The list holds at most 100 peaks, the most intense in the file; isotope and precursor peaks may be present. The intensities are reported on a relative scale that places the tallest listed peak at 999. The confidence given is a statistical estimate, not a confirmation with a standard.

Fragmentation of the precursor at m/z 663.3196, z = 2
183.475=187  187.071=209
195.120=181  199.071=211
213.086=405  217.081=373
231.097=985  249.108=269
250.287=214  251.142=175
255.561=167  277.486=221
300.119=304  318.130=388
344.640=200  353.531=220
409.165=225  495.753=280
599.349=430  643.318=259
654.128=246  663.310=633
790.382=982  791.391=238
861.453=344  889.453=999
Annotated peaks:
mz,ion
199.071,internal SE-H2O
217.081,internal SE
231.097,y2-H2O
249.108,y2
318.130,y3-H2O
495.753,b10²⁺
643.318,b7
790.382,b8
791.391,b8 13C
861.453,a9
889.453,b9
Peptide candidates:
  KSQNGAGFVTSET, good, 90%
Share of listed intensity explained: 57%
Bonds covered: 5 of 12
Protein match: Glutathione-regulated potassium-efflux system protein KefC, putative (CT0716, Q8KEH3)
Position in protein: 607-619
Precursor neutral mass: 1324.625 Da

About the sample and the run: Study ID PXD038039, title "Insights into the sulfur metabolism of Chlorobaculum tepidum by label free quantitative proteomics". Source organism: Chlorobaculum tepidum TLS. Recorded for this sample: material: whole cell lysate; time: 40 hours post incubation. The digestion used trypsin. The experiment used HCD for fragmentation.